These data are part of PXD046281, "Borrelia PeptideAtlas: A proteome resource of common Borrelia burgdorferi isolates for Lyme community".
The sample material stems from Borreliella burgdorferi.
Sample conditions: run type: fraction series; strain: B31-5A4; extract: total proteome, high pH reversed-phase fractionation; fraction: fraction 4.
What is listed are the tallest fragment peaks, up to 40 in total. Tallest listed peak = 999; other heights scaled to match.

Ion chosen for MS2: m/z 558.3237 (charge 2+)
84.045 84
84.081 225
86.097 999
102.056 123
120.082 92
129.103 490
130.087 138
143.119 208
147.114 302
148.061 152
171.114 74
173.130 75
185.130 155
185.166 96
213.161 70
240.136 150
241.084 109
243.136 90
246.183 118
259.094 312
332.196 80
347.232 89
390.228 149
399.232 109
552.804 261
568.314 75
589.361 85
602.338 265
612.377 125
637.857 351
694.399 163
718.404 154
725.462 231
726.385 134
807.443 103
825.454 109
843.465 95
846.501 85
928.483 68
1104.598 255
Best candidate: (+42.01)-INKTLNN(+0.98)KK [80%] or (+42.01)-INKTLN(+0.98)NKK [15%]
The fragments leave the site open.
Precursor neutral mass: 1114.633 Da
Fragment annotation (top candidate):
84.045 84 unknown
84.081 225 imm. K-NH3
86.097 999 imm. L/I
102.056 123 unknown
120.082 92 unknown
129.103 490 y1-H2O
130.087 138 y1-NH3
143.119 208 unknown
147.114 302 y1
148.061 152 unknown
171.114 74 unknown
173.130 75 unknown
185.130 155 unknown
185.166 96 unknown
213.161 70 unknown
240.136 150 unknown
241.084 109 unknown
243.136 90 unknown
246.183 118 unknown
259.094 312 unknown
332.196 80 unknown
347.232 89 unknown
390.228 149 y3
399.232 109 unknown
552.804 261 unknown
568.314 75 unknown
589.361 85 unknown
602.338 265 unknown
612.377 125 b5
637.857 351 unknown
694.399 163 unknown
718.404 154 y6
725.462 231 unknown
726.385 134 unknown
807.443 103 unknown
825.454 109 unknown
843.465 95 unknown
846.501 85 y7
928.483 68 unknown
1104.598 255 unknown